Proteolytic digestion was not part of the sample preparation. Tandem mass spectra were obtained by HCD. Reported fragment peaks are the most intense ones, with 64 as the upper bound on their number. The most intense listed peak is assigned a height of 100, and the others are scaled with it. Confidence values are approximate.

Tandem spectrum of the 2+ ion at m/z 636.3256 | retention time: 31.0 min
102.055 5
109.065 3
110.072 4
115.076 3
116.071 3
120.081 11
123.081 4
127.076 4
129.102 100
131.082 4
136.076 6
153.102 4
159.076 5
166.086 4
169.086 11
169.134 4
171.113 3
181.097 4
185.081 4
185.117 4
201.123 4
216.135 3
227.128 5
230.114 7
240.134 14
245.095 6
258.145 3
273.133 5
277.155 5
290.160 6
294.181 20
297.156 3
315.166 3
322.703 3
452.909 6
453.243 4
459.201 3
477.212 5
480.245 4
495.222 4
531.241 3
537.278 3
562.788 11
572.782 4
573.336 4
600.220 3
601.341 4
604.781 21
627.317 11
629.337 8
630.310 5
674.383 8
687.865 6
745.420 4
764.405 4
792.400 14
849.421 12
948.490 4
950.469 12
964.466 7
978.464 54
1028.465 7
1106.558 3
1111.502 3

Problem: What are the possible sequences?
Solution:
* GTGGRSIYGEKF - 0.99

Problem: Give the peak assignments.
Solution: 102.055 [immonium E], 120.081 [immonium F], 131.082 [a(2)], 136.076 [immonium Y], 159.076 [b(2)], 166.086 [y(1)], 277.155 [y(2)-NH3], 294.181 [y(2)], 297.156 [int GEK-H2O], 315.166 [int GEK], 480.245 [y(4)], 601.341 [a(7)], 627.317 [p-H2O^2], 629.337 [b(7)], 764.405 [a(8)], 792.400 [b(8)], 849.421 [b(9)], 950.469 [a(10)], 978.464 [b(10)], 1106.558 [b(11)]

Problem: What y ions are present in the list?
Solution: y1, y2 and y4.

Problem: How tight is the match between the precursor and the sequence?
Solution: Since the calculated m/z is 636.3226, the error works out to +4.8 ppm.